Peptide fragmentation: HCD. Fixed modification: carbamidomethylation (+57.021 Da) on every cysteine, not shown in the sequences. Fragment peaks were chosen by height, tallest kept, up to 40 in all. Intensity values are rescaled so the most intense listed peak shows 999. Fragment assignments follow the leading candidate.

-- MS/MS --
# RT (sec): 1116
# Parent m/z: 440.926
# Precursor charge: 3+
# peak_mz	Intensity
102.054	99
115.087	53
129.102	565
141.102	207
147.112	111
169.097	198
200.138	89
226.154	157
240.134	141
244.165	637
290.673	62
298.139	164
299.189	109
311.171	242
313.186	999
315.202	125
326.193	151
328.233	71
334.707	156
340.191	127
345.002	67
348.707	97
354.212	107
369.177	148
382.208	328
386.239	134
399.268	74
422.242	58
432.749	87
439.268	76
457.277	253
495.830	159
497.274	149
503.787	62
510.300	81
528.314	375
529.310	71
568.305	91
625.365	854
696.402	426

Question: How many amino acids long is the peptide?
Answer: 14 residues long.

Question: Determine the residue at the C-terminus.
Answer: Lysine [K].

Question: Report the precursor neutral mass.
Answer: Evaluating 3 × (m/z − 1.00728) gives 1319.756 Da.

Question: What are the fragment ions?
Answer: 147.112 (y1); 244.165 (y2); 315.202 (y3); 386.239 (y4); 457.277 (y5); 528.314 (y6); 497.274 (y11^2+); 200.138 (b2); 328.233 (b3); 625.365 (b6); 313.186 (b6^2+); 696.402 (b7); 348.707 (b7^2+); 432.749 (b9^2+); 503.787 (b11^2+); 129.102 (y1-H2O); 226.154 (y2-H2O); 340.191 (b7-NH3^2+); 141.102 (internal PA-CO); 169.097 (internal PA); 240.134 (internal APA); 298.139 (internal PAE); 311.171 (internal APAA); 369.177 (internal PAEA); 382.208 (internal PAAAA); 102.054 (immonium E)

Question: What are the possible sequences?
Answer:
1. KAKPAEAPAAAAPK: 99%

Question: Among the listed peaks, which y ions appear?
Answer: y1, y2, y3, y4, y5, y6 and y11.

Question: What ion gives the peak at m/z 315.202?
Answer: The ion at m/z 315.202 is y3, corresponding to the last 3 residues (APK), charge 1+.